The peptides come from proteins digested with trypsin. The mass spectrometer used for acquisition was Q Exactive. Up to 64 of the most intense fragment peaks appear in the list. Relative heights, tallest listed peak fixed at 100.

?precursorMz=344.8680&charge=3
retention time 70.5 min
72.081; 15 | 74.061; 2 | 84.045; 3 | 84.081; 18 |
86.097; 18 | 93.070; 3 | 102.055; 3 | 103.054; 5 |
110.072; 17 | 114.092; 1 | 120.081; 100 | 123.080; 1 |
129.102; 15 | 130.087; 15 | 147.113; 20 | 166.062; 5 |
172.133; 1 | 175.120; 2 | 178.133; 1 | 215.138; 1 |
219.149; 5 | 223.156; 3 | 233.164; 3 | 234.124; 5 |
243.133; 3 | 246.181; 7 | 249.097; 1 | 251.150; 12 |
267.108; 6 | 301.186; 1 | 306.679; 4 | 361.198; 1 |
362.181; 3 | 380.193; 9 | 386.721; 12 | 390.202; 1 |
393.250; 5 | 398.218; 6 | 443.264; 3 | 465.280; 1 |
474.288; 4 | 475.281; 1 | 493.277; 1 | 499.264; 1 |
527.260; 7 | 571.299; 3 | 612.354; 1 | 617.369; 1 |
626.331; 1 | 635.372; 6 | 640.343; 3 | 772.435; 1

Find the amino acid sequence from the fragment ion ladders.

The precursor, m/z 344.8680 with charge state 3+, has neutral mass 1031.582 Da.

Beginning at water plus a proton (19.018), read the y ions from the C-terminus:
y1 147.113: +128.095 = K
y2 246.181: +99.068 = V
y3 393.250: +147.069 = F
y5 635.372: +242.122 = a gap that could be E + L/I, or K + N
y6 772.435: +137.063 = H
What is left from the last y ion to MH+: 260.15 = a gap that could be F + L/I

b ladder from the N-terminus, baseline proton = 1.007:
b 398.218: +397.211 = a gap, not read here
b 527.260: +129.042 = E
b 640.343: +113.083 = L/I
Going from the last b ion to the whole peptide (MH+ minus water): 374.24 = a gap, not read here

These steps get as far as (260.15 Da)HELFVK, leaving the gaps open. Mass does not tell L from I, so L stands for either.

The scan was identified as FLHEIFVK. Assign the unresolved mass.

FL weighs 260.152, for the gap of 260.15.
The whole peptide comes to 1031.580 Da, against 1031.582 measured.

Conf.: secure
Explained peaks: 72.081 imm(V) | 74.061 y1 2+ | 84.045 imm(E-H2O) | 84.081 imm(K-NH3) | 86.097 imm(L/I) | 102.055 imm(E) | 110.072 imm(H) | 120.081 imm(F) | 129.102 y1-H2O | 130.087 y1-NH3 | 147.113 y1 | 215.138 internal-EI-CO | 223.156 internal-LH-CO | 233.164 a2 | 243.133 internal-EI | 246.181 y2 | 249.097 internal-HE-H2O | 251.150 internal-LH | 267.108 internal-HE | 362.181 internal-LHE-H2O | 380.193 internal-LHE | 386.721 y6 2+ | 390.202 internal-EIF | 393.250 y3 | 398.218 b3 | 443.264 y7 2+ | 493.277 internal-LHEI | 499.264 a4 | 527.260 b4 | 612.354 a5 | 617.369 y5-H2O | 635.372 y5 | 640.343 b5 | 772.435 y6